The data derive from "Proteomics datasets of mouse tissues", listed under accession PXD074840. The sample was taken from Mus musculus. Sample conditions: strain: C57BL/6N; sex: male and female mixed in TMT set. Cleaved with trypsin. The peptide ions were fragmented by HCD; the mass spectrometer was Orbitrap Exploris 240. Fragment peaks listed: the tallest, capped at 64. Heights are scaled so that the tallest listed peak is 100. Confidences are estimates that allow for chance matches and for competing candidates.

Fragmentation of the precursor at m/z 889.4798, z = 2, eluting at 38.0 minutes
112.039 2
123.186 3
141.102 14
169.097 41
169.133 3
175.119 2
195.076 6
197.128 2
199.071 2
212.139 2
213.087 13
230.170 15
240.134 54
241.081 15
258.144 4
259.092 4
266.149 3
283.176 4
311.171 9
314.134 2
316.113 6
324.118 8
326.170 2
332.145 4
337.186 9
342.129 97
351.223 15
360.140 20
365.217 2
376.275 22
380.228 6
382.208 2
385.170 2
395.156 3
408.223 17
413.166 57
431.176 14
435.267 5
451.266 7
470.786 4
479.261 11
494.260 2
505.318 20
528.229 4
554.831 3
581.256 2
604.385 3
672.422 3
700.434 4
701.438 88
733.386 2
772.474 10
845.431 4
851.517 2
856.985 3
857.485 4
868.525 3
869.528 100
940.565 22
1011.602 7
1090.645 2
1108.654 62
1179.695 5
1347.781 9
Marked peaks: y1 +K(tmt) 376.28, y2 +E 505.32, y3 +V 604.39, y4 +P 701.44, y5 +A 772.47, y6 +P 869.53, y7 +A 940.57, y8 +A 1011.60, y9 +P 1108.65, y9^2 554.83, y10 +A 1179.70, y12 +PA 1347.78, b2 +(ac)-SE 259.09, b3 +T 360.14, b4 +A 431.18, b5 +P 528.23, y6-H2O 851.52, y9-H2O 1090.65, b2-H2O 241.08, b3-H2O 342.13, b4-H2O 413.17, b6-H2O 581.26, a3 332.15, int(AP-CO) 141.10, int(AP) 169.10, int(PV-CO) 169.13, int(PV) 197.13, int(APA) 240.13, int(PAP) 266.15, int(APAA) 311.17, int(PVE) 326.17, int(PAAP) 337.19, int(PAPV) 365.22, int(PAAPA) 408.22, int(PAAPAA) 479.26, int(PAPVE) 494.26, whole tag 230.17
Possible identities:
* (ac)-SETAPAAPAAPAPVEK(tmt) (99%)
Modifications: acetylation on the N-terminus and a TMT 6/10/11-plex tag on K16; Molecular formula: C76[13C]4H129N18[15N]O26; Theoretical neutral mass: 1776.9461 Da; Error: -0.6 ppm; Intensity explained: 86%; Bond coverage: 14 of 15; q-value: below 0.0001; Protein: Histone H1.3 (H1-3, P43277)